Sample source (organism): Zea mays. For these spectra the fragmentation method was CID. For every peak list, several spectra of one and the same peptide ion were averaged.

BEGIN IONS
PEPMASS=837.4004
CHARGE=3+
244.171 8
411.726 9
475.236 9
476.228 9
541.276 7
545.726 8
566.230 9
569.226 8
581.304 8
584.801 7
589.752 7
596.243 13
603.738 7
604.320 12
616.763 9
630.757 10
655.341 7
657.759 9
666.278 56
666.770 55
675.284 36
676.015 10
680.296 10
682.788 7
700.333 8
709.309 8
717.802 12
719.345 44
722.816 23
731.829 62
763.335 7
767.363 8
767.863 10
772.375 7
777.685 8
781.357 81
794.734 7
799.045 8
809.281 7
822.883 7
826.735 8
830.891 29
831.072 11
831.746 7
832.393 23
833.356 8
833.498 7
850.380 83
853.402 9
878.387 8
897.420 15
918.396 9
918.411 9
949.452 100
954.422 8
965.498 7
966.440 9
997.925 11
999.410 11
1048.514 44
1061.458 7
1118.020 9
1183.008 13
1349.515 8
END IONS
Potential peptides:
1. SGNHPYYVGDTSALVVMDSQIEK [0.99]
Explained intensity: 67%
Bond coverage: 11 of 22
Order taken from the database: S1-V8, G9-D10, S12-A13, S19-Q20, E22-K23
What each peak is:
- 475.236: y8++
- 545.726: b10++
- 581.304: y10++
- 596.243: b11++
- 604.320: y5+
- 630.757: b12-H2O++
- 666.278: b13-H2O++
- 666.770: b13-NH3++
- 675.284: b13++
- 719.345: y6+
- 722.816: b14-H2O++
- 731.829: b14++
- 781.357: b15++
- 830.891: b16++
- 832.393: y7-H2O+
- 833.356: y7-NH3+
- 850.380: y7+
- 918.411: b8+
- 949.452: y8+
- 1048.514: y9+
- 1061.458: b20++
- 1118.020: b21++